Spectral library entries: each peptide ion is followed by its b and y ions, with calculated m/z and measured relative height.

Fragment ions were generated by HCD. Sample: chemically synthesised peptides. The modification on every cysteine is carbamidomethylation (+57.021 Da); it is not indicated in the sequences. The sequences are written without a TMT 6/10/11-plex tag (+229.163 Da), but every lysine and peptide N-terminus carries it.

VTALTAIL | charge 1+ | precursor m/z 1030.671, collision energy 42
786.492/0.050 (b6)
715.455/0.240 (b5)
614.407/0.460 (b4)
501.323/1.000 (b3)
430.286/1.000 (b2)
329.239/0.750 (b1)
245.186/0.010 (y2)

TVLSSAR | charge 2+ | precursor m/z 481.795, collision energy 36
788.472/0.180 (b6)
717.434/0.510 (b5)
632.373/0.210 (y6)
630.402/0.320 (b4)
543.370/0.420 (b3)
533.304/0.240 (y5)
430.286/0.450 (b2)
420.220/0.130 (y4)
333.188/0.030 (y3)
331.218/0.240 (b1)
246.156/0.050 (y2)
175.119/1.000 (y1)

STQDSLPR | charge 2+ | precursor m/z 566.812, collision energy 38
861.452/0.230 (b6)
816.421/0.080 (y7)
748.367/0.340 (b5)
715.373/0.040 (y6)
661.335/0.820 (b4)
587.315/0.030 (y5)
546.308/0.080 (b3)
472.288/1.000 (y4)
418.250/0.070 (b2)
385.256/0.040 (y3)
317.202/0.100 (b1)
272.172/0.200 (y2)
175.119/0.200 (y1)

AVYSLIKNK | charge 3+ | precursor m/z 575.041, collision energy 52
876.539/0.030 (b6)
847.577/0.030 (y3)
763.455/0.120 (b5)
650.371/0.400 (b4)
563.339/0.290 (b3)
490.319/0.210 (y2)
480.834/0.010 (y4(2+))
424.292/0.010 (y3(2+))
400.276/0.550 (b2)
376.276/0.210 (y1)
301.207/1.000 (b1)

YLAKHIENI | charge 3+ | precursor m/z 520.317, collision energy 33
714.424/0.080 (b8(2+))
657.403/0.230 (b7(2+))
625.330/0.020 (y5)
592.881/0.240 (b6(2+))
577.355/0.010 (b3)
536.339/1.000 (b5(2+))
506.318/0.030 (b2)
467.810/0.440 (b4(2+))
393.234/0.020 (b1)
375.187/0.030 (y3)
246.145/0.090 (y2)
132.102/0.030 (y1)

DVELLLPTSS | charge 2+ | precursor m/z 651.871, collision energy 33
912.560/0.650 (b6)
799.476/1.000 (b5)
686.392/0.490 (b4)
573.308/0.170 (b3)
504.266/0.050 (y5)
444.266/0.040 (b2)
391.182/0.600 (y4)
345.197/0.030 (b1)
294.130/0.060 (y3)
193.082/0.070 (y2)

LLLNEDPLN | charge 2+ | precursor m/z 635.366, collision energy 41
927.535/1.000 (b6)
812.508/0.210 (b5)
683.465/0.400 (b4)
569.422/0.470 (b3)
456.338/0.690 (b2)
343.254/0.400 (b1)
343.198/0.090 (y3)
246.145/0.100 (y2)
133.061/0.200 (y1)

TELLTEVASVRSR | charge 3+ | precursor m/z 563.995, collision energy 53
916.519/0.020 (b6)
787.476/0.030 (b5)
758.433/0.010 (b12(2+))
686.429/0.130 (b4)
675.390/0.020 (y6)
604.353/0.010 (y5)
573.345/0.480 (b3)
460.260/1.000 (b2)
387.733/0.020 (y7(2+))
338.198/0.020 (y6(2+))
331.218/0.230 (b1)
302.680/0.010 (y5(2+))
262.151/0.120 (y2)
259.164/0.010 (y4(2+))
175.119/0.200 (y1)

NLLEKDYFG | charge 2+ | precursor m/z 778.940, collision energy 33
1213.667/0.040 (y8)
1100.583/0.100 (y7)
987.498/0.070 (y6)
858.456/0.080 (y5)
741.424/0.230 (b8(2+))
699.424/0.090 (b4)
667.890/0.300 (b7(2+))
586.358/1.000 (b6(2+))
570.381/0.100 (b3)
528.845/0.100 (b5(2+))
457.297/0.150 (b2)
344.213/0.140 (b1)
223.108/0.010 (y2)

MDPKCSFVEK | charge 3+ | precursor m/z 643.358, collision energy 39
998.518/0.070 (y6)
838.487/0.110 (y5)
784.431/0.060 (y9(2+))
776.899/0.050 (b9(2+))
751.455/0.090 (y4)
726.918/0.880 (y8(2+))
712.378/0.050 (b8(2+))
678.391/0.030 (y7(2+))
662.843/0.090 (b7(2+))
604.387/0.140 (y3)
589.309/0.050 (b6(2+))
545.793/0.030 (b5(2+))
505.318/0.170 (y2)
476.238/1.000 (b2)
465.778/0.050 (b4(2+))
376.276/0.360 (y1)
361.211/0.140 (b1)